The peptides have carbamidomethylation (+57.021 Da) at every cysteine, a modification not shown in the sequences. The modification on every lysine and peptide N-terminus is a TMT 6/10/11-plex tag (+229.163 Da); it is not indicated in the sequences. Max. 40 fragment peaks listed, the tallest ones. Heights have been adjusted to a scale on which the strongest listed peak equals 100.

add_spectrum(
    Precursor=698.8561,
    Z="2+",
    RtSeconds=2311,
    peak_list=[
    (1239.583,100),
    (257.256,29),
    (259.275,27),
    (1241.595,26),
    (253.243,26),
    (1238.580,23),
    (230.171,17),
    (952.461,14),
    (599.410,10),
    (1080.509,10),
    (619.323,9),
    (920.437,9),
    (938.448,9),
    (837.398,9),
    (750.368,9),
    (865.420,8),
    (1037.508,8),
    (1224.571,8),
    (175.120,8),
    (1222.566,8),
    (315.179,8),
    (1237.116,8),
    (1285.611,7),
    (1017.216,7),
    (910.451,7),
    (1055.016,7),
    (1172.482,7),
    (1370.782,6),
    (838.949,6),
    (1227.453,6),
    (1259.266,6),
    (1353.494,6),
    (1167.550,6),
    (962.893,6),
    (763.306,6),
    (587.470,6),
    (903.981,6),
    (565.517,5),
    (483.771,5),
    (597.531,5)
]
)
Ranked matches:
- SQSSMSTVQGR [99%]
Elemental formula: C52[13C]4H98N17[15N]O21S
Theoretical neutral mass: 1395.6979 Da
Precursor mass error: -0.2 ppm
Matched intensity: 24%
Bonds covered: 9 of 10
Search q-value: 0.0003
Marked peaks: y1 (175.120) | tag ion (230.171) | b4 (619.323) | b5 (750.368) | b6 (837.398) | y8 (865.420) | a7 (910.451) | b7-H2O (920.437) | b7 (938.448) | y9 (952.461) | b8 (1037.508) | y10 (1080.509)

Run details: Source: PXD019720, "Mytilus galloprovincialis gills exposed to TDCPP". Derived from Mytilus galloprovincialis. The digestion used trypsin. The instrument was LTQ Orbitrap Elite.